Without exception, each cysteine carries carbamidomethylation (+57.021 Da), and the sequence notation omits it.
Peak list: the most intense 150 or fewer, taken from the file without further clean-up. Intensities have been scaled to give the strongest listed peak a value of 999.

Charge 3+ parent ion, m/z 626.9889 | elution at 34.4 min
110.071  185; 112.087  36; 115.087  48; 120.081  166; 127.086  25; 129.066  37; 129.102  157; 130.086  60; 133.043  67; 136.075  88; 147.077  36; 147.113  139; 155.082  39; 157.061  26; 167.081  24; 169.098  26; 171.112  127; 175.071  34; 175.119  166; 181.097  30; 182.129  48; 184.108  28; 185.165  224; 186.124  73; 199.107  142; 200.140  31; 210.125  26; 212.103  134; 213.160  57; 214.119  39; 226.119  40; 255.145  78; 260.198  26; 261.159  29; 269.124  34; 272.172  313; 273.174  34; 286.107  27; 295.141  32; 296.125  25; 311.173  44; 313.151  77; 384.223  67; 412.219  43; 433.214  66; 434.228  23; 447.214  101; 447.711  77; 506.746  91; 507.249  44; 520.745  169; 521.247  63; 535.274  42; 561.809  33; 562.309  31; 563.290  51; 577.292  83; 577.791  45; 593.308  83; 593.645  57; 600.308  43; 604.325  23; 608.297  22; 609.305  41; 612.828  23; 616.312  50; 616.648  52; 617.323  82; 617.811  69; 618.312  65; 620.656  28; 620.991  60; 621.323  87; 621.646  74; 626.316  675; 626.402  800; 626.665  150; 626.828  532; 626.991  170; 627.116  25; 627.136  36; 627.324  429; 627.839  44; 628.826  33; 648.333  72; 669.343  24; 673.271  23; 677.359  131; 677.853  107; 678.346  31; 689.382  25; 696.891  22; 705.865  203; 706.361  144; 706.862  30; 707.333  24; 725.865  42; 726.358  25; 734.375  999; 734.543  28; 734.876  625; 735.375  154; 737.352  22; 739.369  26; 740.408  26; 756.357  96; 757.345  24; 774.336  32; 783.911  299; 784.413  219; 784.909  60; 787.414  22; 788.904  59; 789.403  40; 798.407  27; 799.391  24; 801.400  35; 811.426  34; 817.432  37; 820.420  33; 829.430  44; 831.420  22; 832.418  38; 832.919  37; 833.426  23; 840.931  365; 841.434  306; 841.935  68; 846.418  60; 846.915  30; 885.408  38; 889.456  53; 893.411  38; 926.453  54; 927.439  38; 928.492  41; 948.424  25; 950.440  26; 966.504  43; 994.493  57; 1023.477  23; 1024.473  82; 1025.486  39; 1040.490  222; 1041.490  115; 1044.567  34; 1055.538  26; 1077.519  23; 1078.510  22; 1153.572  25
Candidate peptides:
1. TPNVGGPGGPQVEWTARR	0.99
Theoretical neutral mass: 1877.9496 Da; Error: -2.5 ppm; Backbone bonds with an ion: 10 of 17; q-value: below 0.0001; Source protein: Myosin-14 (Myh14, Q6URW6); Neutral mass: 1877.945 Da
Interpreted peaks: 175.119 y1; 689.382 y5; 628.826 y11^2; 677.359 y12^2; 705.865 y13^2; 734.375 y14^2; 783.911 y15^2; 840.931 y16^2; 889.456 y17^2; 593.308 y17^3; 199.107 b2; 313.151 b3; 412.219 b4; 737.352 b9; 801.400 y6-NH3; 563.290 y9-NH3^2; 725.865 y14-NH3^2; 832.418 y16-NH3^2; 181.097 b2-H2O; 295.141 b3-H2O; 296.125 b3-NH3; 171.112 a2; 384.223 a4; 620.991 p-H2O^3; 626.991 p^3; 212.103 internal GGP; 214.119 internal VGG; 269.124 internal GGPG; 311.173 internal PNV; 112.087 R-NH3 immonium; 593.645 y17^3+i; 621.323 p-H2O^3+i; 706.361 y13^2+i; 706.862 y13^2+2i; 734.876 y14^2+i; 735.375 y14^2+2i; 784.413 y15^2+i; 784.909 y15^2+2i; 832.919 y16-NH3^2+i; 833.426 y16-NH3^2+2i; 841.434 y16^2+i; 841.935 y16^2+2i

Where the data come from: Species in the dataset: Homo sapiens and Mus musculus. Digestion enzyme: trypsin. Fragmentation: HCD.